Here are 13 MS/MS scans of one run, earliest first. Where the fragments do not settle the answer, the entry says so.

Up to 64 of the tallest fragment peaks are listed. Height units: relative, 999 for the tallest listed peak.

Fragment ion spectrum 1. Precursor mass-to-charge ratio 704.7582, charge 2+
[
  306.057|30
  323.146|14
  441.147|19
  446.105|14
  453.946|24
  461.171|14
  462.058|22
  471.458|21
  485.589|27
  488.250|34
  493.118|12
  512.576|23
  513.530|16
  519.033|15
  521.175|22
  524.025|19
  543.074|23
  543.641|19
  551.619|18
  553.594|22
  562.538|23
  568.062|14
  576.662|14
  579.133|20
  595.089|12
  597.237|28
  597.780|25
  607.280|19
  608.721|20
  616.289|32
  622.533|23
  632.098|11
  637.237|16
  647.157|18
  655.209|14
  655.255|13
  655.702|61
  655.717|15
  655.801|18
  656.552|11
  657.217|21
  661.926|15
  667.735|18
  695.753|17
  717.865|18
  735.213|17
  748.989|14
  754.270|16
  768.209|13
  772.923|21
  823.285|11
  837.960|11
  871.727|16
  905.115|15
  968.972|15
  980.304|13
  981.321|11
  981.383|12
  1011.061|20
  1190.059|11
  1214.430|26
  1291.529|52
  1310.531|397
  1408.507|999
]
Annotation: 488.250 (y4) | 655.255 (y5 +S(ph)) | 980.304 (y8 +S(ph)AS) | 1214.430 (y10 +PH) | 754.270 (b7) | 637.237 (y5-H2O) | 667.735 (y11-NH3++) | 823.285 (b8-H3PO4) | 695.753 (p-H2O++) | 1408.507 (p)
Assignment: GHPHS(ph)ASS(ph)PSER
Chance of being right: 65%
Competing matches: GHPHSAS(ph)S(ph)PSER (prob. 25%)
The site of the modification is ambiguous.

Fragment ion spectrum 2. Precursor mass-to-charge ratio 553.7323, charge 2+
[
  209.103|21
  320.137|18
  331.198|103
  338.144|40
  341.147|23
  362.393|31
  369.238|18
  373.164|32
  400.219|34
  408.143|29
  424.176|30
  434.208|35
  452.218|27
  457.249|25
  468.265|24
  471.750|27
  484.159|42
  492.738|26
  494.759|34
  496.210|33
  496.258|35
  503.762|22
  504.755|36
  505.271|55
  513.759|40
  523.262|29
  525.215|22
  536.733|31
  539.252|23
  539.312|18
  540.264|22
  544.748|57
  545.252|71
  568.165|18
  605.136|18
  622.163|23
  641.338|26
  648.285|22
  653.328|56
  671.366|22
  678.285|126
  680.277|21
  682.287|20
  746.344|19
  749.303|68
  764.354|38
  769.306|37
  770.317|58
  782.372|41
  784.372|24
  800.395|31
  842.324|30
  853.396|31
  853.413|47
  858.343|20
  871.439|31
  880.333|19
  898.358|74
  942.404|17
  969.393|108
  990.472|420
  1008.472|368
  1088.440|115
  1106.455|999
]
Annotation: 331.198 (y3 +PSK) | 769.306 (y7) | 898.358 (y8 +E) | 969.393 (y9 +A) | 209.103 (b2 +HA) | 338.144 (b3 +E) | 400.219 (y4-H3PO4) | 880.333 (y8-H2O) | 320.137 (b3-H2O) | 678.285 (b7-H3PO4) | 1106.455 (p)
Assignment: HAEPSSS(ph)PSK
Chance of being right: 50%
Competing matches: HAEPS(ph)SSPSK (prob. 30%); HAEPSS(ph)SPSK (prob. 5%)
The site of the modification is ambiguous.

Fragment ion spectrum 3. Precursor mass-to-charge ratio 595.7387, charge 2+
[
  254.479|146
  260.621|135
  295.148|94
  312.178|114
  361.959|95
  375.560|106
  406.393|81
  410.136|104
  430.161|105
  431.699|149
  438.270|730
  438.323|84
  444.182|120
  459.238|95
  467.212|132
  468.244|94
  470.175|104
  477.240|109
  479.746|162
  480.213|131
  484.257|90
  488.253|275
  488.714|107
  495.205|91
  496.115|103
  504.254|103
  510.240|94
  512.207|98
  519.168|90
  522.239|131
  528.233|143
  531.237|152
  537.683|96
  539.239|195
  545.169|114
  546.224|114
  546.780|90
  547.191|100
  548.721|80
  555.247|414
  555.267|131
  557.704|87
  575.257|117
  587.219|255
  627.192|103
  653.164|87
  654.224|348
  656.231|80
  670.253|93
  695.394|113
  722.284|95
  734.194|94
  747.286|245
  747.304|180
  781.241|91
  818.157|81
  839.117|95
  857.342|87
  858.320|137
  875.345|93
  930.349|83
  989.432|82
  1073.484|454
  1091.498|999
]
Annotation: 504.254 (y4) | 747.286 (y5 +Y(ph)) | 875.345 (y6 +Q) | 495.205 (y7++ +N) | 444.182 (b4) | 858.320 (y6-NH3) | 587.219 (p-NH3++)
Assignment: SNNQY(ph)YHGK
Chance of being right: 80%
Competing matches: SNNQYY(ph)HGK (prob. 10%)
The site of the modification is ambiguous.

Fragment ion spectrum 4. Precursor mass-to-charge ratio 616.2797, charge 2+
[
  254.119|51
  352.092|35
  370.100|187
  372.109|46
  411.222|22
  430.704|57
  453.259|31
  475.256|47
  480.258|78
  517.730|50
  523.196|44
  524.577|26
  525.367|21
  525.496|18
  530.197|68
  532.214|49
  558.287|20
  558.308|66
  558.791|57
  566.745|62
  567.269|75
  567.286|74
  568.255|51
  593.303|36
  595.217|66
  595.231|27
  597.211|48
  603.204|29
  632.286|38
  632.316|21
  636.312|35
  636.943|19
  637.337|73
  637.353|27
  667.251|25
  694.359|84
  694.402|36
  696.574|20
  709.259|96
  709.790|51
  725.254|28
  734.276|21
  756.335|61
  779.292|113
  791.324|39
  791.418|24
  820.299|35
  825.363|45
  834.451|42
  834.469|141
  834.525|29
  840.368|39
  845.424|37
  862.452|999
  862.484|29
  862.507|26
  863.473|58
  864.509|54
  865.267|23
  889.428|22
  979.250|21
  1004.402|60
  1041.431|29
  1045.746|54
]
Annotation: 370.100 (y3 +PS(ph)S) | 595.217 (y6 +GPA) | 779.292 (y8 +PS) | 1004.402 (y10 +PQ) | 453.259 (b4) | 637.337 (b6 +PS) | 694.359 (b7 +G) | 791.418 (b8 +P) | 862.452 (b9 +A) | 480.258 (b10++ +P) | 352.092 (y3-H2O) | 845.424 (b9-NH3) | 834.451 (a9) | 567.286 (p-H3PO4++)
Assignment: ARPQPSGPAPS(ph)S
Chance of being right: 75%
Competing matches: ARPQPSGPAPSS(ph) (prob. 20%)
The site of the modification is ambiguous.

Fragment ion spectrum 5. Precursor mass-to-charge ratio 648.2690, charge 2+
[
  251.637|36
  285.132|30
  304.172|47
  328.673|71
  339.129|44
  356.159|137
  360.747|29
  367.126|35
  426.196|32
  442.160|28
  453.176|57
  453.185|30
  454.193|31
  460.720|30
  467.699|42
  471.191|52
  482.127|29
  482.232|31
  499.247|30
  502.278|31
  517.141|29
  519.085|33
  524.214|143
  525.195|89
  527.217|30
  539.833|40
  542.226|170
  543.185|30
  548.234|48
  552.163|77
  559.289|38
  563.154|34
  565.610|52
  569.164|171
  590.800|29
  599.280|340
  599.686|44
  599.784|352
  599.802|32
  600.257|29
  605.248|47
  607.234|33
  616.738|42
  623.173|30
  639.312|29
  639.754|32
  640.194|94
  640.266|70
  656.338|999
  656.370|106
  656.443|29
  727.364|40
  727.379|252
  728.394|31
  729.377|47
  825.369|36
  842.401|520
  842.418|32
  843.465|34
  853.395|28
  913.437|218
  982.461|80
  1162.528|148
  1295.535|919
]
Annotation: 559.289 (y5) | 656.338 (y6 +P) | 328.673 (y6++) | 727.379 (y7 +A) | 842.401 (y8 +D) | 913.437 (y9 +A) | 569.164 (b5) | 640.194 (b6 +A) | 639.312 (y6-NH3) | 825.369 (y8-NH3) | 982.461 (y10-H2O) | 356.159 (b4-H3PO4) | 471.191 (b5-H3PO4) | 542.226 (b6-H3PO4) | 623.173 (b6-NH3) | 599.280 (p-H3PO4++) | 639.754 (p-NH3++) | 1295.535 (p) | 599.784 (p-H3PO4++ M+1)
Assignment: S(ph)QSADAPGPTER
Chance of being right: 55%
Competing matches: SQS(ph)ADAPGPTER (prob. 35%)
The site of the modification is ambiguous.

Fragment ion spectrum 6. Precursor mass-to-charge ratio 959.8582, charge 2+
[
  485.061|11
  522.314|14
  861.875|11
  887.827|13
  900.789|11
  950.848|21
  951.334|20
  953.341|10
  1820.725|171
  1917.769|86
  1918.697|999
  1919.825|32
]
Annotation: 522.314 (y4) | 887.827 (y15++) | 950.848 (p-H2O++) | 951.334 (p-NH3++) | 1918.697 (p)
Assignment: GSS(ph)DGRGSDSES(ph)DLPHR
Chance of being right: 10%
Competing matches: GSSDGRGS(ph)DSES(ph)DLPHR (prob. 10%); GSS(ph)DGRGSDS(ph)ESDLPHR (prob. 10%); GSS(ph)DGRGS(ph)DSESDLPHR (prob. 10%); other (prob. 60%)
The site of the modification is ambiguous.

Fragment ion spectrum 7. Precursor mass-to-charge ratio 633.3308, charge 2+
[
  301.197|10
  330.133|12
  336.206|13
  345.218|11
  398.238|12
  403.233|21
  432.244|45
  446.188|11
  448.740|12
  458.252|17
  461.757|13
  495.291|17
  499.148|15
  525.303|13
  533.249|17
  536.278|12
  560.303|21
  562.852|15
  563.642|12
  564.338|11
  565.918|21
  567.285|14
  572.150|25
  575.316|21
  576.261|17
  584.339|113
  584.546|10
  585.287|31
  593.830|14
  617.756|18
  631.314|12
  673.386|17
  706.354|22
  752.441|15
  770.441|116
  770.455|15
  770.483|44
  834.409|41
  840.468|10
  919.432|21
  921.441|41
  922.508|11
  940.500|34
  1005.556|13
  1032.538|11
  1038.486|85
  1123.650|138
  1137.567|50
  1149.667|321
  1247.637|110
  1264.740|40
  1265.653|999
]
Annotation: 345.218 (y3 +PTK) | 432.244 (y4 +S) | 560.303 (y5 +Q) | 673.386 (y6 +L) | 770.441 (y7 +P) | 1038.486 (y9 +TS(ph)) | 1137.567 (y10 +V) | 706.354 (b6) | 834.409 (b7 +Q) | 921.441 (b8 +S) | 919.432 (y8-H2O) | 940.500 (y9-H3PO4) | 398.238 (b4-H3PO4) | 495.291 (b5-H3PO4) | 584.339 (p-H3PO4++) | 1265.653 (p)
Assignment: KVTS(ph)PLQSPTK
Chance of being right: 90%
Competing matches: KVT(ph)SPLQSPTK (prob. 5%)
The site of the modification is ambiguous.
Matched intensity: 60%; Residues whose order the peaks leave open: T3-S4, P9-K11

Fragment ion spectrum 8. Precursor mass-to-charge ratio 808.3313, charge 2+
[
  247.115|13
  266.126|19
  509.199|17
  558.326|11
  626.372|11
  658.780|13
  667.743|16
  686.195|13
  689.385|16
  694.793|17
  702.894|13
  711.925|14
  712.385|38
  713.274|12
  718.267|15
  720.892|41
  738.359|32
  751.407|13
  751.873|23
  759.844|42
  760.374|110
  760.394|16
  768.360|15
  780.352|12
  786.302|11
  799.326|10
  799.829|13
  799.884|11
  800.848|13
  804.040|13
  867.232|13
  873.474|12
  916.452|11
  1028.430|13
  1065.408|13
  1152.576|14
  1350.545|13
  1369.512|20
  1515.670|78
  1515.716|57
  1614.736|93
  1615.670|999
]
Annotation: 1065.408 (y9) | 1350.545 (y12 +GDL) | 266.126 (b2 +HQ) | 718.267 (b6) | 799.326 (p-H2O++) | 799.829 (p-NH3++) | 1615.670 (p)
Assignment: HQGDLS(ph)SGYLDDTK
Chance of being right: 30%
Competing matches: HQGDLSSGY(ph)LDDTK (prob. 20%); HQGDLSS(ph)GYLDDTK (prob. 5%); HQGDLSSGYLDDT(ph)K (prob. 5%); other (prob. 40%)
The site of the modification is ambiguous.

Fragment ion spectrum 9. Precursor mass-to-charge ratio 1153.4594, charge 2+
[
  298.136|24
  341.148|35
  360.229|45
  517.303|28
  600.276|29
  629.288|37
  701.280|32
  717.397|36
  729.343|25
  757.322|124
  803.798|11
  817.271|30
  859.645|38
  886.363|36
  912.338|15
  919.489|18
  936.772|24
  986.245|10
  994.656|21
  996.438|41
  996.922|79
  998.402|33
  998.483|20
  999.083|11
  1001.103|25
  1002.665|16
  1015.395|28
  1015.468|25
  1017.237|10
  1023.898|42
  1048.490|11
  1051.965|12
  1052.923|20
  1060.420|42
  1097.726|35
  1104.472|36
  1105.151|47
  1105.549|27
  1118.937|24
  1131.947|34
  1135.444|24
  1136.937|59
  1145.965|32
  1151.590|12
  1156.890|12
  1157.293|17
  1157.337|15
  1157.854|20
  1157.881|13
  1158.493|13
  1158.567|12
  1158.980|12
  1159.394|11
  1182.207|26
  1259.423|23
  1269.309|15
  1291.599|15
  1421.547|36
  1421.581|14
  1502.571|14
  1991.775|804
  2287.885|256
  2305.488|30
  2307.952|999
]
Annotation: 360.229 (y3 +VNK) | 717.397 (y7) | 1048.490 (y10 +EDS) | 1991.775 (y17) | 1060.420 (y18++ +Q) | 757.322 (b6) | 886.363 (b7 +E) | 1015.395 (b8 +E) | 1104.472 (p-H3PO4++) | 341.148 (int. QPD)
Assignment: WQPDTEEEY(ph)EDSSGNVVNK
Chance of being right: 90%
Matched intensity: 32%; Residues whose order the peaks leave open: P3-E6, E10-S12, S13-V16, V17-K19

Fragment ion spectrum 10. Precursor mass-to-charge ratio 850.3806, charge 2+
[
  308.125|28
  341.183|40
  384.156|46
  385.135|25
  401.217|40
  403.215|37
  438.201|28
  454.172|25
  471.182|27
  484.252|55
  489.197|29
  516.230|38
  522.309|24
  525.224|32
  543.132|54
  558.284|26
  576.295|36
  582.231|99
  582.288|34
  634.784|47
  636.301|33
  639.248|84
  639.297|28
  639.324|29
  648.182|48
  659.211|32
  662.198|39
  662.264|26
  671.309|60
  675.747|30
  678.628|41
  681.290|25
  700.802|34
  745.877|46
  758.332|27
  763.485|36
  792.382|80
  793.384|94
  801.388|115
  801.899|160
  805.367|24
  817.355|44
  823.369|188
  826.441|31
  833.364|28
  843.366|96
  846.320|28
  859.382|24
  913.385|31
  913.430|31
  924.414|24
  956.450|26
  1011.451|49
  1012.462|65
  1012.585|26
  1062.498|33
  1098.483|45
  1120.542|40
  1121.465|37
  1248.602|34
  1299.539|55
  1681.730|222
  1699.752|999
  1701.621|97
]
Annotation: 401.217 (y3 +PER) | 582.231 (y4 +T(ph)) | 639.248 (y5 +G) | 823.369 (y7 +AL) | 924.414 (y8 +T) | 1011.451 (y9 +S) | 1098.483 (y10 +S) | 489.197 (b5) | 1299.539 (b13) | 484.252 (y4-H3PO4) | 805.367 (y7-H2O) | 826.441 (y8-H3PO4) | 384.156 (b4-H2O) | 385.135 (b4-NH3) | 471.182 (b5-H2O) | 671.309 (b7-H2O) | 758.332 (b8-H2O) | 859.382 (b9-H2O) | 801.388 (p-H3PO4++) | 1699.752 (p)
Assignment: QSGESLSSTALGT(ph)PER
Chance of being right: 99%
Matched intensity: 50%; Residues whose order the peaks leave open: Q1-S5, A10-L11, P14-R16

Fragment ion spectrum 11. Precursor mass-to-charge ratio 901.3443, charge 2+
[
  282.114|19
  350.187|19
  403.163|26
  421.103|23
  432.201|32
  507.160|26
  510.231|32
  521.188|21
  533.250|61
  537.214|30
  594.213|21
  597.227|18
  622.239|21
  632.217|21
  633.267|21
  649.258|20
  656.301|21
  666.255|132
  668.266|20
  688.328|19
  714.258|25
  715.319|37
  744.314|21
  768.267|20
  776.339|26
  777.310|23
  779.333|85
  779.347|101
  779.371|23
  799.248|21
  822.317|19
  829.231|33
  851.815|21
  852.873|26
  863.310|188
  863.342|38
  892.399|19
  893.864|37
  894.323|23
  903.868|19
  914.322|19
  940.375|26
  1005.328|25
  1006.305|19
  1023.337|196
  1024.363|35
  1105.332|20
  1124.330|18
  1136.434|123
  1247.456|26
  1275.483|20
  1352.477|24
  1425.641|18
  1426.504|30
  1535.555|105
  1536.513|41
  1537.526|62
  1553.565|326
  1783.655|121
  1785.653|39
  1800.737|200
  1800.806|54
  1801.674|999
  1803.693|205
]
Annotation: 432.201 (y3 +C(cam)PR) | 533.250 (y4 +T) | 863.310 (y6 +SY(ph)) | 1023.337 (y7 +C(cam)) | 1136.434 (y8 +L) | 1553.565 (y11 +QC(cam)E) | 537.214 (b4) | 666.255 (b5 +E) | 779.333 (b6 +L) | 1005.328 (y7-H2O) | 1006.305 (y7-NH3) | 1247.456 (y9-H2O) | 1535.555 (y11-H2O) | 1536.513 (y11-NH3) | 768.267 (y11-H2O++) | 1352.477 (b10-H2O) | 1801.674 (p) | 403.163 (int. C(cam)EL) | 1537.526 (y11-NH3 M+1)
Assignment: TFQC(cam)ELC(cam)SY(ph)TC(cam)PR
Chance of being right: 99%
Matched intensity: 61%; Residues whose order the peaks leave open: T1-F2, Q3-C4, S8-Y9, C11-R13

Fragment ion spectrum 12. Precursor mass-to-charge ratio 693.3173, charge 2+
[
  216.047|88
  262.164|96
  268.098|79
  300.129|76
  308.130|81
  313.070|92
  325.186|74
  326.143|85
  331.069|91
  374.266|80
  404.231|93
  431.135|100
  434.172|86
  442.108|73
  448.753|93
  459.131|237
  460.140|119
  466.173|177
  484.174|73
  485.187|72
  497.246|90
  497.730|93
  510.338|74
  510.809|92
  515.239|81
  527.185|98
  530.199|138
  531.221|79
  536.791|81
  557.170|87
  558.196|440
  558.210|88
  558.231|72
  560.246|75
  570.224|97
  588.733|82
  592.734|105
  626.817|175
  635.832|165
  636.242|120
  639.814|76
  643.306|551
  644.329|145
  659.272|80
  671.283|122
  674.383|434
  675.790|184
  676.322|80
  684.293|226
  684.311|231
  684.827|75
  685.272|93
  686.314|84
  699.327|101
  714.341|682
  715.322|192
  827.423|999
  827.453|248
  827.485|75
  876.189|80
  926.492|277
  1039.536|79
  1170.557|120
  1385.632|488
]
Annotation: 674.383 (y6) | 1170.557 (y10) | 536.791 (y10-H3PO4++) | 644.329 (p-H3PO4++) | 684.311 (p-H2O++) | 1385.632 (p)
Assignment: QSSS(ph)EISLAVER
Chance of being right: 50%
Competing matches: QSS(ph)SEISLAVER (prob. 10%); other (prob. 40%)
The site of the modification is ambiguous.

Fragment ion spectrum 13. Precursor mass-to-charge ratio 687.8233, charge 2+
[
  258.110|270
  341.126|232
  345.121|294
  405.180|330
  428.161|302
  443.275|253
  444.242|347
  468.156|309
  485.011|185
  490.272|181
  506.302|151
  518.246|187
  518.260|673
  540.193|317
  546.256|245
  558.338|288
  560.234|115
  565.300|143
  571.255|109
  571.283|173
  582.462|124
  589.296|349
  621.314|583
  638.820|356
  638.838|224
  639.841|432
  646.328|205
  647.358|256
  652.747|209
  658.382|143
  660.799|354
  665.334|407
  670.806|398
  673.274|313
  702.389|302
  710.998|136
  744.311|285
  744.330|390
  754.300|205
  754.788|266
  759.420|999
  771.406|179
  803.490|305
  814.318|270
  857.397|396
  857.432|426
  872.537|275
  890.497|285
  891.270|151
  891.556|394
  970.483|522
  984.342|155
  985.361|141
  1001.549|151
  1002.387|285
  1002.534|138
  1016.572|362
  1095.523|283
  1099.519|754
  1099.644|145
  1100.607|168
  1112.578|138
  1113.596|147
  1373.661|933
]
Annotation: 673.274 (y5) | 744.311 (y6 +A) | 857.397 (y7 +L) | 970.483 (y8 +L) | 1099.519 (y9 +E) | 405.180 (b3 +FQE) | 518.260 (b4 +L) | 702.389 (b6 +LA) | 646.328 (y6-H3PO4) | 759.420 (y7-H3PO4) | 1001.549 (y9-H3PO4) | 565.300 (y10-H3PO4++) | 771.406 (b7-H3PO4) | 490.272 (a4) | 638.838 (p-H3PO4++)
Assignment: FQELLAS(ph)PAYR
Chance of being right: 99%
Matched intensity: 30%; Residues whose order the peaks leave open: F1-Q2, S7-R11

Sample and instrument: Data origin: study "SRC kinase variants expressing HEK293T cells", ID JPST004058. The biological material was derived from Homo sapiens. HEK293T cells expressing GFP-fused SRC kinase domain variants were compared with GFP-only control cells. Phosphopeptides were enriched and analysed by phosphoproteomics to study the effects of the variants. Recorded for this sample: strain: HEK293T; material: cell lysate; extract: TiO2 phosphopeptide enrichment. The protein sample was treated with trypsin for digestion.